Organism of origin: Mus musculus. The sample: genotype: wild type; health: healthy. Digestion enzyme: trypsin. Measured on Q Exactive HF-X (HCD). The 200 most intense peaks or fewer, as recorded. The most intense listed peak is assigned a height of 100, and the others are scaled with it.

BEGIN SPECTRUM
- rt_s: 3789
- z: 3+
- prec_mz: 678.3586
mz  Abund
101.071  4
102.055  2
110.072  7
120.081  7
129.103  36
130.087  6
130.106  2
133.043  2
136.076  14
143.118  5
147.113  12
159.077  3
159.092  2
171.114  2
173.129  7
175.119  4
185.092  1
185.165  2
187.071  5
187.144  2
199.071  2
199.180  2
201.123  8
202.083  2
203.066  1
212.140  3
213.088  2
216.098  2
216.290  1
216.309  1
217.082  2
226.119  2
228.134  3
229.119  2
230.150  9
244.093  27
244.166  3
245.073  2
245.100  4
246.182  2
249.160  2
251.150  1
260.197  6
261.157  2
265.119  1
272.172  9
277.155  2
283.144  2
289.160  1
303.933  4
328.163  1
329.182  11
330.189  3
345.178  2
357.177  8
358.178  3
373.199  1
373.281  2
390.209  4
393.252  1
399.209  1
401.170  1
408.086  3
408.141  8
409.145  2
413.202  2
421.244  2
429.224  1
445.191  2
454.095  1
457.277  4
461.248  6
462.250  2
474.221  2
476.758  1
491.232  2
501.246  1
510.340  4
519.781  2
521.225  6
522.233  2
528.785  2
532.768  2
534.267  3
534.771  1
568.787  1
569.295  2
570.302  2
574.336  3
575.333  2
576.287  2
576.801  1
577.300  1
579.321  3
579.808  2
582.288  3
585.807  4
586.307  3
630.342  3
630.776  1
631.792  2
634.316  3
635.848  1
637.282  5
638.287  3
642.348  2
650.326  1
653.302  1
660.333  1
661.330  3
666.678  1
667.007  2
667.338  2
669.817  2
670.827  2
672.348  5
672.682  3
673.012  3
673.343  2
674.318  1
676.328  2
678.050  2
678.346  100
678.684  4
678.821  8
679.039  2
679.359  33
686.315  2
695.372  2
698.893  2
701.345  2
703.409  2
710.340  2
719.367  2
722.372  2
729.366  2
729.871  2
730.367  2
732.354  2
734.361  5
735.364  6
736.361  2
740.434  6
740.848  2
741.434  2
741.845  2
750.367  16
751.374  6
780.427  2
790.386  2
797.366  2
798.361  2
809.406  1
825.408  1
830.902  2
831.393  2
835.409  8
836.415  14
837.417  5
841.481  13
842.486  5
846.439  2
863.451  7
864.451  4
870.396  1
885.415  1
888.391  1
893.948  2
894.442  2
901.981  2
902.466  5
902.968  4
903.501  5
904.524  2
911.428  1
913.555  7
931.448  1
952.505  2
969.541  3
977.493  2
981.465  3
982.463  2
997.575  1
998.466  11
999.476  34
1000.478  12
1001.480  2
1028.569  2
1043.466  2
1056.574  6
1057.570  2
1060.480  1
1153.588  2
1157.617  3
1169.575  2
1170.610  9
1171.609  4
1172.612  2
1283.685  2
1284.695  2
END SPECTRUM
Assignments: 147.113 is y1 +K, 260.197 is y2 +I, 373.281 is y3 +I, 187.144 is y3²⁺, 510.340 is y4 +H, 740.434 is y6 +TE, 841.481 is y7 +T, 421.244 is y7²⁺, 969.541 is y8 +Q, 1056.574 is y9 +S, 528.785 is y9²⁺, 1170.610 is y10 +N, 585.807 is y10²⁺, 1283.685 is y11 +I, 642.348 is y11²⁺, 698.893 is y12²⁺ +L, 780.427 is y13²⁺ +Y, 902.466 is y15²⁺ +DE, 230.150 is b2 +TK, 345.178 is b3 +D, 474.221 is b4 +E, 637.282 is b5 +Y, 750.367 is b6 +L, 863.451 is b7 +I, 977.493 is b8 +N, 532.768 is b9²⁺ +S, 830.902 is b14²⁺, 129.103 is y1-H2O, 130.087 is y1-NH3, 952.505 is y8-NH3, 476.758 is y8-NH3²⁺, 519.781 is y9-H2O²⁺, 1153.588 is y10-NH3, 576.801 is y10-H2O²⁺, 893.948 is y15-NH3²⁺, 212.140 is b2-H2O, 732.354 is b6-H2O, 722.372 is a6, 672.348 is p-H2O³⁺, 408.141 is int(DEY), 521.225 is int(DEYL), 101.071 is immonium Q, 102.055 is immonium E, 110.072 is immonium H, 136.076 is immonium Y, 130.106 is y1-H2O 13C, 409.145 is int(DEY) 13C, 577.300 is y10-H2O²⁺ 13C, 586.307 is y10²⁺ 13C, 638.287 is b5 13C, 672.682 is p-H2O³⁺ 13C, 673.012 is p-H2O³⁺ 13C2, 673.343 is p-H2O³⁺ 13C3, 741.434 is y6 13C, 751.374 is b6 13C, 842.486 is y7 13C, 864.451 is b7 13C, 894.442 is y15-NH3²⁺ 13C, 902.968 is y15²⁺ 13C, 1057.570 is y9 13C, 1171.609 is y10 13C, 1172.612 is y10 13C2, 1284.695 is y11 13C
Interpretation: TKDEYLINSQTTEHIIK
ID confidence: 0.99
Calculated mass: 2032.0477 Da
Precursor error: +3.1 ppm
Matched intensity: 34%
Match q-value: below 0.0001
Species: Mus musculus
Neutral mass: 2032.054 Da
Residues whose order the peaks leave open: T1-K2, T12-E13
Probably mixed in: DAGIYTC[+57.0215]IATNR (2+), giving 175.119 is y1, 187.071 is b2, 244.093 is b3, 289.160 is y2, 357.177 is b4, 390.209 is y3, 461.248 is y4, 734.361 is y6, 835.409 is y7, 998.466 is y8